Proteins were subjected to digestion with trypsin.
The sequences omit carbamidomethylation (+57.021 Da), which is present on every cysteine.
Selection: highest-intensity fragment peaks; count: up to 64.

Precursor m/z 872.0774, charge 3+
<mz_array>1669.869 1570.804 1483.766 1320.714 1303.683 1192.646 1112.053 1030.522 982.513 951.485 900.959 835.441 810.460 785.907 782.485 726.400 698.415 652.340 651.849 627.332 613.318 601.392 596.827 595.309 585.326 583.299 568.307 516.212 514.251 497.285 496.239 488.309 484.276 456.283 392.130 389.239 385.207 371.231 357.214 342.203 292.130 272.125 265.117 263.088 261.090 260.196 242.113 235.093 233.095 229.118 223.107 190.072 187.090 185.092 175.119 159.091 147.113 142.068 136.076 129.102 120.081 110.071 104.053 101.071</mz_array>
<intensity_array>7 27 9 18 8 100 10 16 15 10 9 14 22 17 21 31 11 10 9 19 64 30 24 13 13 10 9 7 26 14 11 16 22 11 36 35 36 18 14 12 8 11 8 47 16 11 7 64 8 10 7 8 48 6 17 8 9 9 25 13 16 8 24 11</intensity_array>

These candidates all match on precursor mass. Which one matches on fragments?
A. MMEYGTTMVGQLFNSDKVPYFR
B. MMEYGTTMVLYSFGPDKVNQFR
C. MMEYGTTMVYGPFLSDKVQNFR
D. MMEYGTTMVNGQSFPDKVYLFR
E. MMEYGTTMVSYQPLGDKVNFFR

It's E: MMEYGTTMVSYQPLGDKVNFFR. b and y ion matches: 11 for A, 11 for B, 12 for C, 11 for D and 18 for E.

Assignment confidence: 0.99
Peak labels:
175.119	y1
583.299	y4
810.460	y6
982.513	y8
1192.646	y10
596.827	y10++
1320.714	y11
1483.766	y12
1570.804	y13
785.907	y13++
1669.869	y14
835.441	y14++
900.959	y15++
951.485	y16++
1030.522	y18++
1112.053	y19++
263.088	b2
392.130	b3
1303.683	y11-NH3
651.849	y11-H2O++
652.340	y11-NH3++
235.093	a2
233.095	internal TM
261.090	internal ME
292.130	internal YQ
101.071	immonium Q
104.053	immonium M
120.081	immonium F
136.076	immonium Y